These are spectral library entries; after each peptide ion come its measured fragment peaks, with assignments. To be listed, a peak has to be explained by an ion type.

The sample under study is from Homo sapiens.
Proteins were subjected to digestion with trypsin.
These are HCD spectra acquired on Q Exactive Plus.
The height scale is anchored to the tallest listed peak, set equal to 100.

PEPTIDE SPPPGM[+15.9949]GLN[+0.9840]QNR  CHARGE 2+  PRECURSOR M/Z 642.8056
[157.097,100.00] [a2]
[185.092,52.38] [b2]
[550.762,45.15] [y10^2+]
[1036.520,41.84] [y10-64]
[518.763,39.22] [y10-64^2+]
[175.119,33.69] [y1]
[1100.519,31.26] [y10]
[939.467,28.24] [y9-64]
[417.219,27.80] [y3]
[1003.464,21.52] [y9]
[502.236,13.87] [y9^2+]
[599.290,13.25] [y11^2+]
[470.237,12.92] [y9-64^2+]
[282.144,11.46] [b3]
[567.291,10.80] [y11-64^2+]
[264.134,10.16] [b3-18]
[842.411,8.10] [y8-64]
[906.410,7.91] [y8]
Match probability: 90%
Next best: SPPPGM[+15.9949]GLNQN[+0.9840]R (5%)